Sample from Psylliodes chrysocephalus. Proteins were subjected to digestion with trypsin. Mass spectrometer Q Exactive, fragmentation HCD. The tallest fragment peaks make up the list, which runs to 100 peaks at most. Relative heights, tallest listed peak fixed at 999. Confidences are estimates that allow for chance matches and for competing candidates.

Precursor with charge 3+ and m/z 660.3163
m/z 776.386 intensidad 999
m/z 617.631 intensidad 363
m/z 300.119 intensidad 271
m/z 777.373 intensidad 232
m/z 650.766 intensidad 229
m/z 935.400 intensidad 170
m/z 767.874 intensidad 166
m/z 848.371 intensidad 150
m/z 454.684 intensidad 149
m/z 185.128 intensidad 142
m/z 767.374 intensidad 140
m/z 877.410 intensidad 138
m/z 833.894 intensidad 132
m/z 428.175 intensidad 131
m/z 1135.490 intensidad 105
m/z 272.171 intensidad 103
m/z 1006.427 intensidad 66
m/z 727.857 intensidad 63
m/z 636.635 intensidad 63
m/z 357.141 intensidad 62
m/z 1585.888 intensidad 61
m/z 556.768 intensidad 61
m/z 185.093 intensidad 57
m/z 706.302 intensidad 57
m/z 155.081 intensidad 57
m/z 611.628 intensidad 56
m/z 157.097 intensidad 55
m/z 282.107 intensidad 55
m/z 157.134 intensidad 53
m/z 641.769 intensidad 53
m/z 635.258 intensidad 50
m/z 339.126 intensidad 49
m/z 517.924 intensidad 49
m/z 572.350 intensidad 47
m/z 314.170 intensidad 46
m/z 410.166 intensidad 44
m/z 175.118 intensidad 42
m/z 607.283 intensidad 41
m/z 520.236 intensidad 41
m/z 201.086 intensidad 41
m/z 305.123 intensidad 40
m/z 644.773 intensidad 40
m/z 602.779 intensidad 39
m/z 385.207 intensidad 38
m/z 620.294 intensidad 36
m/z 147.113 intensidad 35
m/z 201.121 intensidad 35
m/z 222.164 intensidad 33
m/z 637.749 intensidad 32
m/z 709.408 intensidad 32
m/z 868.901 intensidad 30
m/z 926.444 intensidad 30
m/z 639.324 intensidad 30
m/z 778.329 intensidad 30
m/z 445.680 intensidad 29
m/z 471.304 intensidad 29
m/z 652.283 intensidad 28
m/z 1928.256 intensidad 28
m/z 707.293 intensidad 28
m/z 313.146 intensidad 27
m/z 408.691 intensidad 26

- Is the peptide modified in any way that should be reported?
  No, none.

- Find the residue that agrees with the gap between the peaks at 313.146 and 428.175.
  Delta = 115.029; match: aspartate (D) (residue mass 115.027).

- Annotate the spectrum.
  175.118 y1, 272.171 y2, 282.107 int. PSD-H2O, 300.119 int. PSD, 313.146 b4, 357.141 int. GPSD, 410.166 b5-H2O, 428.175 b5, 471.304 y4, 572.350 y5, 617.631 y16 3+, 636.635 y17 3+, 709.408 y6, 727.857 y12 2+, 767.374 y13-H2O 2+, 767.874 y13-NH3 2+, 776.386 y13 2+, 833.894 y14 2+, 868.901 y15-NH3 2+, 877.410 y15 2+

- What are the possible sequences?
  AGPSDPSEQTNWHTAKPR
Confidence in the match: almost certain
Further peaks fit a co-eluting peptide: LAEASAAADESER, 2+, precursor 660.31. Ions: 185.128 b2, 314.170 b3, 385.207 b4, 520.236 y4, 635.258 y5, 706.302 y6, 848.371 y8, 935.400 y9